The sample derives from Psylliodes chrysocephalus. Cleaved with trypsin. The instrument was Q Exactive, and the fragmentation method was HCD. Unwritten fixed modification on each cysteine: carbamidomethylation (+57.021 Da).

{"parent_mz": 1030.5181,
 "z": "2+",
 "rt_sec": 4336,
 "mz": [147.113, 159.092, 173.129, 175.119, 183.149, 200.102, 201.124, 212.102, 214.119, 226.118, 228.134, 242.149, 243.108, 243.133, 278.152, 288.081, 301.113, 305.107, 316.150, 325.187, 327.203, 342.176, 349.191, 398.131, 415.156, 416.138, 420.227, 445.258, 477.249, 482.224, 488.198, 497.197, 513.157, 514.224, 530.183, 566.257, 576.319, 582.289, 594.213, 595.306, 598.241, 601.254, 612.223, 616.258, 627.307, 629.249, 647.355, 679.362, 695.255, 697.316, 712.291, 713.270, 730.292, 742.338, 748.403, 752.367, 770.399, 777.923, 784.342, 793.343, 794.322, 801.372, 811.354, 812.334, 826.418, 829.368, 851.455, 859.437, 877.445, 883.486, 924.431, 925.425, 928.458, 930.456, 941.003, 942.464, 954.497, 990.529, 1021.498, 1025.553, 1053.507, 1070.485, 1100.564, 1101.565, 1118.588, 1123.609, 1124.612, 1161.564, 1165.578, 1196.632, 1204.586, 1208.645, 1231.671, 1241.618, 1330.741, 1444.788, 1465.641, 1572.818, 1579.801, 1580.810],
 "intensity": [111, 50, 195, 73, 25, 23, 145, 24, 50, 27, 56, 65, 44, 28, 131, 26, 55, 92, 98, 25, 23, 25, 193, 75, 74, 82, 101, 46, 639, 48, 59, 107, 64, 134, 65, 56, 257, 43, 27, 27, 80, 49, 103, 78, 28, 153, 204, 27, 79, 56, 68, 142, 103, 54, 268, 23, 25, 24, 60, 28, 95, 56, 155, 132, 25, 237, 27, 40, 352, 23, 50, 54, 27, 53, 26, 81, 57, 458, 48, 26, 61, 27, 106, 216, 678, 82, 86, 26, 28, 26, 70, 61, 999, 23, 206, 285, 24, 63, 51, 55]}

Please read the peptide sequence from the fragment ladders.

For the precursor at m/z 1030.5181 in charge state 2+, the neutral mass is 2059.022 Da.

For the y series, read from the C-terminus and start from water plus a proton (19.018):
y1 147.113: +128.095 = K
y2 278.152: +131.039 = M
y3 349.191: +71.039 = A
y4 420.227: +71.036 = A
y5 477.249: +57.022 = G
y6 576.319: +99.070 = V
y7 647.355: +71.036 = A
y8 748.403: +101.048 = T
y9 877.445: +129.042 = E
y10 990.529: +113.084 = L/I
y11 1118.588: +128.059 = Q
y12 1231.671: +113.083 = L/I
y13 1330.741: +99.070 = V
y14 1444.788: +114.047 = N
Subtracting the last y ion from MH+: 615.24 = unidentified residues

b ladder, read from the N-terminal end, beginning with a proton (1.007):
b2 201.124: +200.117 = maybe L/I + S, or T + V; order not shown
b3 316.150: +115.026 = D
b5 488.198: +172.048 = maybe D + G; order not shown
b6 616.258: +128.060 = Q
b8 829.368: +213.110 = maybe G + R, or N + V; order not shown

Sequence with mass gaps: <200.117>D<172.048>QNVLQLETAVGAAMK. L = Leu or Ile.

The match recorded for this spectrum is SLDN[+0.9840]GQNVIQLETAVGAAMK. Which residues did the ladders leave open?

200.117 Da is SL, whose residues add up to 200.116.
172.048 Da is N[+0.9840]G, whose residues add up to 172.048.
Peptide mass: 2059.026 Da (calculated).

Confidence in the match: almost certain
Peak assignments: 147.113 [y1+], 173.129 [a2+], 200.102 [int. GAA], 201.124 [b2+], 214.119 [int. NV], 228.134 [int. AVG], 242.149 [int. IQ], 243.108 [int. QN], 243.133 [int. LE], 278.152 [y2+], 288.081 [int. DN[+0.9840]G], 301.113 [int. N[+0.9840]GQ], 316.150 [b3+], 327.203 [int. NVI], 342.176 [int. QNV], 349.191 [y3+], 415.156 [int. N[+0.9840]GQN], 416.138 [int. DN[+0.9840]GQ], 420.227 [y4+], 477.249 [y5+], 488.198 [b5+], 576.319 [y6+], 598.241 [b6-H2O+], 616.258 [b6+], 647.355 [y7+], 712.291 [b7-H2O+], 713.270 [b7-NH3+], 748.403 [y8+], 777.923 [y15-H2O++], 801.372 [a8+], 811.354 [b8-H2O+], 829.368 [b8+], 859.437 [y9-H2O+], 877.445 [y9+], 925.425 [b9-NH3+], 930.456 [y18++], 990.529 [y10+], 1101.565 [y11-NH3+], 1118.588 [y11+], 1165.578 [b11-H2O+], 1231.671 [y12+], 1330.741 [y13+], 1444.788 [y14+]